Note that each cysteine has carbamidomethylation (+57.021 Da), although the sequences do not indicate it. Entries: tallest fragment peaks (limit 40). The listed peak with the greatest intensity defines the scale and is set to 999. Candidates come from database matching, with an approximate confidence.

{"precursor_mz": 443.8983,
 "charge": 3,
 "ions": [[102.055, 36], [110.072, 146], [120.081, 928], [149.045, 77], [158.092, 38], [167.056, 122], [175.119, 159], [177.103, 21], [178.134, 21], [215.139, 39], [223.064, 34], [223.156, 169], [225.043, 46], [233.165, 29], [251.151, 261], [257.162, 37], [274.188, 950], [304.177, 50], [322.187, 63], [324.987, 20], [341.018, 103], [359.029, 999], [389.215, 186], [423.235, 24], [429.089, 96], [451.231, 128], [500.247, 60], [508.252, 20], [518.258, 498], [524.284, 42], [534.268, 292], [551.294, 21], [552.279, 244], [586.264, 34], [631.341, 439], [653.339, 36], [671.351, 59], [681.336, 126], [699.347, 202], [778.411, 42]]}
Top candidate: HIAETFLEDVR
Estimated confidence: 99%
PTMs: none
Formula: C59H92N16O19
Monoisotopic mass: 1328.6725 Da
Precursor mass error: +0.5 ppm
Bond coverage: 9 of 10
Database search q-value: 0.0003
Observed mass: 1328.673 Da
Order not shown by the fragments: H1-I2
Peak annotations:
102.055,Imm-E
110.072,Imm-H
120.081,Imm-F
158.092,y1-NH3+
175.119,y1+
223.156,a2+
251.151,b2+
257.162,y2-NH3+
274.188,y2+
304.177,b3-H2O+
322.187,b3+
389.215,y3+
423.235,a4+
451.231,b4+
500.247,y4-H2O+
518.258,y4+
524.284,a5+
534.268,b5-H2O+
552.279,b5+
631.341,y5+
671.351,a6+
681.336,b6-H2O+
699.347,b6+
778.411,y6+

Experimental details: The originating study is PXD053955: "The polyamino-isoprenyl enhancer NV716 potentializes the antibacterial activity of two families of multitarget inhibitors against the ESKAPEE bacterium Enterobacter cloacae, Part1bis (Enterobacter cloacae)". The sample originates from Enterobacter cloacae. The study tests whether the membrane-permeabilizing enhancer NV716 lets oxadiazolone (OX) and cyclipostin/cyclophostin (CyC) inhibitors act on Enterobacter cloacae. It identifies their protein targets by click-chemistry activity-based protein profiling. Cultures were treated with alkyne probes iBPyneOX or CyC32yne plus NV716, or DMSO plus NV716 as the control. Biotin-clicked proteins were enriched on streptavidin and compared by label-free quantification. Conditions of this sample: strain: ATCC 23355; material: cell lysate; extract: streptavidin enrichment of click-labelled proteins. Digestion protease: trypsin. Data acquired on Q Exactive Plus. The peak lists were processed by MaxQuant, which moves fragments of known charge to their 1+ m/z.